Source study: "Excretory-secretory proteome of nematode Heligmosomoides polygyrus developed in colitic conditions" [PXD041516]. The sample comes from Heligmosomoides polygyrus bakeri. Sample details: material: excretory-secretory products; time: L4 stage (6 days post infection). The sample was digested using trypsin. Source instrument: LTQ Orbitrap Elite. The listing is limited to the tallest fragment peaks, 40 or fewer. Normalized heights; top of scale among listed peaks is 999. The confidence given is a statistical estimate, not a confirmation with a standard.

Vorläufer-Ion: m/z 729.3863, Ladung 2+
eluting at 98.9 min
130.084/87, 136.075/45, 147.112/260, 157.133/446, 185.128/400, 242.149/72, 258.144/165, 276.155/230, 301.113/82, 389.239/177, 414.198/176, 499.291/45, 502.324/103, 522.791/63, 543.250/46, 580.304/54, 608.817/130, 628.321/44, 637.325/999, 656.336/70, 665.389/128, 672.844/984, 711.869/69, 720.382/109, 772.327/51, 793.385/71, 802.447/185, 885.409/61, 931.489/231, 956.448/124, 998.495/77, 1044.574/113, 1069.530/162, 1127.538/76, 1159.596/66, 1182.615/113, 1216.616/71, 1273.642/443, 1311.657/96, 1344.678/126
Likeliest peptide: LAGGDIEHYLLEK
Probability correct: 0.99
Modifications: none; Formula: C66H104N16O21; Calculated monoisotopic mass: 1456.7562 Da; Explained intensity: 93%; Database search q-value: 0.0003; Source protein: Myosin-3 (HPBE_LOCUS11362, A0A183FTG3); Order not fixed by the main ion series: none
Fragment ions: [(147.112, "y1 +K"), (276.155, "y2 +E"), (389.239, "y3 +L"), (502.324, "y4 +L"), (665.389, "y5 +Y"), (802.447, "y6 +H"), (931.489, "y7 +E"), (1044.574, "y8 +I"), (522.791, "y8++"), (1159.596, "y9 +D"), (580.304, "y9++"), (1216.616, "y10 +G"), (608.817, "y10++"), (1273.642, "y11 +G"), (637.325, "y11++"), (1344.678, "y12 +A"), (672.844, "y12++"), (185.128, "b2 +LA"), (242.149, "b3 +G"), (414.198, "b5 +GD"), (793.385, "b8 +IEH"), (956.448, "b9 +Y"), (1069.530, "b10 +L"), (1182.615, "b11 +L"), (1311.657, "b12 +E"), (130.084, "y1-NH3"), (258.144, "y2-H2O"), (628.321, "y11-H2O++"), (157.133, "a2"), (720.382, "prec-H2O++"), (301.113, "int(AGGD)"), (136.075, "imm(Y)")]